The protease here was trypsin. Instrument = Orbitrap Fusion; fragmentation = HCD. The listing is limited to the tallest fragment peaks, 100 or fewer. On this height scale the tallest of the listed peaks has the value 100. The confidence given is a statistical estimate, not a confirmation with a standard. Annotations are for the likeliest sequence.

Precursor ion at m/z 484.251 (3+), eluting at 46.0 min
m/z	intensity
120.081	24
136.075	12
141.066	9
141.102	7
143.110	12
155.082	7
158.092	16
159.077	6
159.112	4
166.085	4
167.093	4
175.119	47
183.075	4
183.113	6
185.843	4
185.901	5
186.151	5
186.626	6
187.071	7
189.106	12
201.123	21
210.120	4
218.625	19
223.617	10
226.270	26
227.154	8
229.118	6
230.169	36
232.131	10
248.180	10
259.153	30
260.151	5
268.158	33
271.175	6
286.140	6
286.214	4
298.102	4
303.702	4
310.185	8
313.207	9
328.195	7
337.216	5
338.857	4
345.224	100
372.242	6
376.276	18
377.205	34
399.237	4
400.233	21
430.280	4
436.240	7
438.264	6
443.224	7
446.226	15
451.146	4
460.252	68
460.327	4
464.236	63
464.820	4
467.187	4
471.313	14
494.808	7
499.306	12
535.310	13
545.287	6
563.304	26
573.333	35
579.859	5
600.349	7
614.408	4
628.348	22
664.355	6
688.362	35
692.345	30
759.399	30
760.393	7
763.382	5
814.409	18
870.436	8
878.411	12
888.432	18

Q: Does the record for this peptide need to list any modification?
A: Yes, it carries a TMT 6/10/11-plex tag on the N-terminus, oxidation on M1 and deamidation on N8.

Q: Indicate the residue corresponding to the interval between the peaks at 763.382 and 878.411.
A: The match is aspartate (D): gap 115.029, residue mass 115.027.

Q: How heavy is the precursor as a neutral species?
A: That works out to 1449.731 Da: (m/z − 1.00728) × 3.

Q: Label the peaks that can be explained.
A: y1 (175.119); y3 (345.224); y4 (460.252); y5 (573.333); y6 (688.362); y7 (759.399); y8 (888.432); b1 (377.205); b2 (464.236); b3 (563.304); b4 (692.345); b5 (763.382); b6 (878.411); y1-NH3 (158.092); y2-NH3 (271.175); y3-NH3 (328.195); y4-NH3 (443.224); y8-H2O (870.436); b2-H2O (446.226); b3-CH4SO (499.306); b3-H2O (545.287); b4-CH4SO (628.348); b6-CH4SO (814.409); a2 (436.240); a3 (535.310); a4 (664.355); int. AD-CO (159.077); int. AD (187.071); int. VE-CO (201.123); int. VE (229.118); int. IN[Deamidated]G (286.140); tag ion (230.169)

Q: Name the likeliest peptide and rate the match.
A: [TMT6plex]-M[Oxidation]SVEADIN[Deamidated]GLR
Probability: 0.99

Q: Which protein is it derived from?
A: Keratin, type I cytoskeletal 14 (KRT14, P02533), residues 212 to 222; the same sequence is also encoded elsewhere (other genes: 1).

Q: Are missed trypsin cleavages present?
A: None present.